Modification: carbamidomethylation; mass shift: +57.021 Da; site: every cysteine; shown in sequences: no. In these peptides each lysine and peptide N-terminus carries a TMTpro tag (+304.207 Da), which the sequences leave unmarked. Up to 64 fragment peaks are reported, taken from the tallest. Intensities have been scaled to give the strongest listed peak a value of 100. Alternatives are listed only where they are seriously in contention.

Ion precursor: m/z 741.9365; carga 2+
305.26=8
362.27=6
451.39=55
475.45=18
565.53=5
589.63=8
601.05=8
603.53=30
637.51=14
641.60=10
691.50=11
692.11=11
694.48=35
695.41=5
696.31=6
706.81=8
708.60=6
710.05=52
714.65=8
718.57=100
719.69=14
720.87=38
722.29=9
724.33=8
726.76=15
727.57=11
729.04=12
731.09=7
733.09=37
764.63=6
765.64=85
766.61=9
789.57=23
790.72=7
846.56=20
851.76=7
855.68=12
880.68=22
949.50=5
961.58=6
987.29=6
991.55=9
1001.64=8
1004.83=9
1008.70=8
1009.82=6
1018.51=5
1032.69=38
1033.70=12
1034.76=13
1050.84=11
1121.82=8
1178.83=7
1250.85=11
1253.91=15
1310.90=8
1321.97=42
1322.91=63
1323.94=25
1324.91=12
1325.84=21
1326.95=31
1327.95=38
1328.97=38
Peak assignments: {"362.27": "b1", "451.39": "y1", "475.45": "b2", "603.53": "b3", "637.51": "y2", "694.48": "y3", "695.41": "y3 M+1", "718.57": "b4", "719.69": "b4 M+1", "733.09": "precursor-H2O^2+", "765.64": "y4", "766.61": "y4 M+1", "789.57": "b5", "790.72": "b5 M+1", "846.56": "b6", "880.68": "y5", "991.55": "y6-NH3", "1008.70": "y6", "1009.82": "y6 M+1", "1032.69": "b7", "1033.70": "b7 M+1", "1121.82": "y7"}
Possible identities:
  GLQDAGWK, probability 99%
Mods: only the fixed ones | Chemical formula: C55[13C]14H109N13[15N]4O18 | Precursor error: +6.5 ppm | Matched intensity: 47% | Cleavages seen: 7 of 7 | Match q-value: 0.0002 | Taxon: Homo sapiens | Residues the ladder does not order: none

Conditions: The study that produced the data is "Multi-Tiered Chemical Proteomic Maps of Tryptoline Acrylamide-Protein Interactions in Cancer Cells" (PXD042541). This sample is of Homo sapiens origin. Recorded for this sample: strain: Ramos; material: cells. The peptides come from proteins digested with trypsin. How were the ions fragmented? By CID. Fragment tolerance: 0.5 m/z.